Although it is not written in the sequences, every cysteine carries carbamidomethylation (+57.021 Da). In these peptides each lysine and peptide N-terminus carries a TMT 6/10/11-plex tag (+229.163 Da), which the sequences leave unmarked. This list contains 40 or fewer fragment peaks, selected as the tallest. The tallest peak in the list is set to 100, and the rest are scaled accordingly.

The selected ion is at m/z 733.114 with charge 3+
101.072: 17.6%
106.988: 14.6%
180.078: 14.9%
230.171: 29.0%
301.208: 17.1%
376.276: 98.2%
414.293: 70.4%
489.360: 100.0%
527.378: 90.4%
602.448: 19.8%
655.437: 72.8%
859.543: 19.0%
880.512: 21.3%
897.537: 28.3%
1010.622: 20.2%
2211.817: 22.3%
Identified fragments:
mz,ion
376.28,y1
489.36,y2
602.45,y3
859.54,y5
301.21,b1
414.29,b2
527.38,b3
655.44,b4
897.54,b7
1010.62,b8
880.51,b7-17
101.07,imm(Q)
230.17,cleaved tag
Proposed sequence: ALIQQGGLQSIEQLIK - very strong, 99%
PTMs: only the fixed ones; Elemental formula: C93[13C]8H175N23[15N]2O28; Calculated monoisotopic mass: 2196.3247 Da; Measured neutral mass: 2196.320 Da; Stretches of unproven order: Q5-G7, Q9-I11, E12-Q13

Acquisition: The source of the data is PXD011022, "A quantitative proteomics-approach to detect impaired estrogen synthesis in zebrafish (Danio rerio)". The analysed material came from Danio rerio. The protease here was trypsin. Note that the instrument was Q Exactive.